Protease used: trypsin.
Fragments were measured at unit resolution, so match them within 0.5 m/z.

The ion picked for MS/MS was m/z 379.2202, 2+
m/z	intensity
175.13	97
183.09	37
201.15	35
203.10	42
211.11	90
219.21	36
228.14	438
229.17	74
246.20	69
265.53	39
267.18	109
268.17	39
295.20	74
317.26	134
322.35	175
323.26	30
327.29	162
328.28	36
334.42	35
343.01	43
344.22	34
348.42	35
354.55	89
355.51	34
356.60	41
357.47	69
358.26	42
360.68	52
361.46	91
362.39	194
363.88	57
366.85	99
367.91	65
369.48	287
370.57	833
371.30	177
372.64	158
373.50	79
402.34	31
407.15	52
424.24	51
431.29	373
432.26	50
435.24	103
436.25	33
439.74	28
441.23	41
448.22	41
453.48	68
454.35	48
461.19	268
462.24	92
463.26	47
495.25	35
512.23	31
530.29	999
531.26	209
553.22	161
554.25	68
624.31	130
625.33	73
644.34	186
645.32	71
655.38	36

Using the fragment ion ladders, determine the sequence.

Precursor neutral mass is 756.426 Da (m/z 379.2202, charge state 2+).

Reading from the C-terminal end, the y series starts at water plus a proton (19.018):
y1 175.13: +156.11 = R
y2 246.20: +71.07 = A
y3 317.26: +71.06 = A
y4 431.29: +114.03 = N
y5 530.29: +99.00 = V
y6 644.34: +114.05 = N
Last y -> MH+ (whole peptide): 113.09 = L/I

Series: b; read from: N-terminus; start: a proton (1.007):
b2 228.14: +227.13 = a gap that may be A + R, or K/Q + V, or L/I + N (this step gives no order)
b3 327.29: +99.15 = V
b4 441.23: +113.94 = N
Step from the final b ion to the whole peptide (MH+ - H2O): 298.19 = an unresolved gap

Matched peptide: INVNAAR. Calculated mass: 756.424 Da. The steps do not tell L from I, so the letters chosen there are not shown by the ladders.

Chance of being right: 99%
Assigned peaks:
mz,ion
175.13,y1
246.20,y2
317.26,y3
431.29,y4
530.29,y5
644.34,y6
228.14,b2
327.29,b3
441.23,b4
211.11,b2-NH3
424.24,b4-NH3
495.25,b5-NH3
370.57,precursor-H2O(2+)
432.26,y4+i
531.26,y5+i
645.32,y6+i